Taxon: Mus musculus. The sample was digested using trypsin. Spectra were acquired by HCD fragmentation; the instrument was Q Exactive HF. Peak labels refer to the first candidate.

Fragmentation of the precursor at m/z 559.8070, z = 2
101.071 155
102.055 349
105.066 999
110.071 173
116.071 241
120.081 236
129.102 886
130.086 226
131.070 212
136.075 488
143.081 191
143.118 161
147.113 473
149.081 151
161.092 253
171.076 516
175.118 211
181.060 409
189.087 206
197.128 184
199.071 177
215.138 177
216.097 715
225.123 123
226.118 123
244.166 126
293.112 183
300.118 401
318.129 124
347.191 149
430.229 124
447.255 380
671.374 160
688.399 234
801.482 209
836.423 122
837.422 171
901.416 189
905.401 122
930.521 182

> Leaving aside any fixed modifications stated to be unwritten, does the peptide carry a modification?
The answer is no.

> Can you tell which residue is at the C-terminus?
K, lysine.

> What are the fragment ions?
y1	147.113
y4	447.255
y6	688.399
y7	801.482
y8	930.521
b2	189.087
b3	318.129
y1-H2O	129.102
y1-NH3	130.086
y4-NH3	430.229
y6-NH3	671.374
b2-H2O	171.076
b3-H2O	300.118
a2	161.092
imm Q	101.071
imm E	102.055

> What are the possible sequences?
STELQISNVK, firm, 99%

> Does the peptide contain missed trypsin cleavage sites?
No site was missed.

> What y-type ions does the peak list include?
y1, y4, y6, y7 and y8.

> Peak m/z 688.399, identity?
At m/z 688.399 the ion is y6, which denotes the last 6 residues (QISNVK), charge 1+.

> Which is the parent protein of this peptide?
Nuclear valosin-containing protein-like (Nvl, Q9DBY8), residues 253 to 262.